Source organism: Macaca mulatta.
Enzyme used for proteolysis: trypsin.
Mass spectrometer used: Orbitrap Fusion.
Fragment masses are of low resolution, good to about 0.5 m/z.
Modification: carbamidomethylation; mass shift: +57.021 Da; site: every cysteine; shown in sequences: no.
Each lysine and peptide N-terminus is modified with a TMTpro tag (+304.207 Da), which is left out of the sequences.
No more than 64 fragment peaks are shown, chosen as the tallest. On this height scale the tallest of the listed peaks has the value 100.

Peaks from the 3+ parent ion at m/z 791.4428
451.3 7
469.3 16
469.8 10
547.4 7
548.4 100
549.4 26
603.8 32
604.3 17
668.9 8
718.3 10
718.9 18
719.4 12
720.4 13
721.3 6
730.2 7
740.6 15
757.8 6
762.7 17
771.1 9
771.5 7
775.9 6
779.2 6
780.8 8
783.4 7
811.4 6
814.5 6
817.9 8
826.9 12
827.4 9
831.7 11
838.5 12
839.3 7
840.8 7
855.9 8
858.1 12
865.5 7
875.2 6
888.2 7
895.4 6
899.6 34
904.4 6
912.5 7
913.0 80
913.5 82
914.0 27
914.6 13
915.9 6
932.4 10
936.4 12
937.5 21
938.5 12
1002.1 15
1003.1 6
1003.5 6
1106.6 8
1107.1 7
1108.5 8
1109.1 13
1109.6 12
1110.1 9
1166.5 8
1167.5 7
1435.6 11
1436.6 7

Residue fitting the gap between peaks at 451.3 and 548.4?
Gap 97.1: proline (P), residue mass 97.1.

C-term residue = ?
Lysine, i.e. K.

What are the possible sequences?
KTVPGDTESEGDPK (99%)

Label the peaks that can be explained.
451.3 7 y1
469.3 16 b3²⁺
469.8 10 unassigned
547.4 7 unassigned
548.4 100 y2
549.4 26 y2 M+1
603.8 32 b6²⁺
604.3 17 unassigned
668.9 8 unassigned
718.3 10 y11²⁺
718.9 18 unassigned
719.4 12 b8²⁺
720.4 13 y4
721.3 6 y4 M+1
730.2 7 unassigned
740.6 15 unassigned
757.8 6 unassigned
762.7 17 b9²⁺
771.1 9 unassigned
771.5 7 unassigned
775.9 6 unassigned
779.2 6 unassigned
780.8 8 unassigned
783.4 7 unassigned
811.4 6 unassigned
814.5 6 unassigned
817.9 8 unassigned
826.9 12 b10²⁺
827.4 9 unassigned
831.7 11 unassigned
838.5 12 b2
839.3 7 unassigned
840.8 7 unassigned
855.9 8 b11²⁺
858.1 12 unassigned
865.5 7 unassigned
875.2 6 unassigned
888.2 7 unassigned
895.4 6 unassigned
899.6 34 unassigned
904.4 6 unassigned
912.5 7 unassigned
913.0 80 unassigned
913.5 82 b12²⁺
914.0 27 unassigned
914.6 13 unassigned
915.9 6 unassigned
932.4 10 unassigned
936.4 12 y6
937.5 21 b3
938.5 12 b3 M+1
1002.1 15 unassigned
1003.1 6 unassigned
1003.5 6 unassigned
1106.6 8 unassigned
1107.1 7 unassigned
1108.5 8 unassigned
1109.1 13 unassigned
1109.6 12 unassigned
1110.1 9 unassigned
1166.5 8 y8
1167.5 7 y8 M+1
1435.6 11 y11
1436.6 7 y11 M+1

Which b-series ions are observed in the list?
b2, b3, b6, b8, b9, b10, b11 and b12.

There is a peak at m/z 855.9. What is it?
mz=855.9; ion=b11²⁺; description=the first 11 residues (KTVPGDTESEG), charge 2+

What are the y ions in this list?
y1, y2, y4, y6, y8 and y11.

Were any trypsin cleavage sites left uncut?
Cleavage was missed after K1, for a total of 1.